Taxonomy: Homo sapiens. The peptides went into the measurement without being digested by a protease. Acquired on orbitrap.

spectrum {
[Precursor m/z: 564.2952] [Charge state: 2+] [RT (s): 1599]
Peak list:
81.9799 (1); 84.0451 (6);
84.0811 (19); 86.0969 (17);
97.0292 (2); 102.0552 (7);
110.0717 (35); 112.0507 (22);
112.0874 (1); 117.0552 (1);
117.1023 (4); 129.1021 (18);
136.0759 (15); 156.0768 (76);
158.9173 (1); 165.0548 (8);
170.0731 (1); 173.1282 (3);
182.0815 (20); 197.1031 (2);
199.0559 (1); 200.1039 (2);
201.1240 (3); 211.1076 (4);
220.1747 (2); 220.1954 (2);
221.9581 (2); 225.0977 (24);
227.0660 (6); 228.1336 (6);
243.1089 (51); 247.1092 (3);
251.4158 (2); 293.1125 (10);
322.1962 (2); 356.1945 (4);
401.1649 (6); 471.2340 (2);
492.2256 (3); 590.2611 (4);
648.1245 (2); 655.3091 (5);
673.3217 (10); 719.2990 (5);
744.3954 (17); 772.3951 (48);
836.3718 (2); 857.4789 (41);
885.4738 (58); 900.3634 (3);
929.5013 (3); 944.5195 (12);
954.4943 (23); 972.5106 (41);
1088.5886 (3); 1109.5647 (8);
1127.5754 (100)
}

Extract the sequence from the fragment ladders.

At charge 2+, a precursor m/z of 564.2952 gives a neutral mass of 1126.576 Da.

The y ladder begins at 19.018 (water plus a proton) and is read from the C-terminus:
y1 156.0768: +137.0590 = H
y2 243.1089: +87.0321 = S
y3 356.1945: +113.0856 = L/I
Difference between MH+ and the last y ion: 771.39 = an open gap

b fragments, read from the N-terminus, starting with one proton (1.007):
b2 200.1039: +199.0966 = a gap that could be A + Q
b4 471.2340: +271.1301 = a gap that could be D + R
b6 673.3217: +202.0877 = a gap that could be A + M, or C + V, or T + T
b7 772.3951: +99.0734 = V
b8 885.4738: +113.0787 = L/I
b9 972.5106: +87.0368 = S
Interval from the last b ion to the full peptide (MH+ less H2O): 137.06 = H

Reading, N- to C-terminus: <199.0966><271.1301><202.0877>VLSH (unresolved stretches are given as masses). Mass does not tell L from I, so L stands for either.

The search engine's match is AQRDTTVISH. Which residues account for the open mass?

199.0966 = AQ (calculated 199.096)
271.1301 = RD (calculated 271.128)
202.0877 = TT (calculated 202.095)
Whole peptide: calculated 1126.573 Da, measured 1126.576.

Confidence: 98%
Annotated peaks: imm(Q-NH3) 84.0451, imm(L/I) 86.0969, imm(H) 110.0717, imm(R-NH3) 112.0874, y1 156.0768, internal TV-CO 173.1282, b2 200.1039, internal TV 201.1240, y2-H2O 225.0977, y2 243.1089, y3 356.1945, b4 471.2340, b6-H2O 655.3091, b6 673.3217, a7 744.3954, b7 772.3951, a8 857.4789, b8 885.4738, a9 944.5195, b9-H2O 954.4943, b9 972.5106, p 1127.5754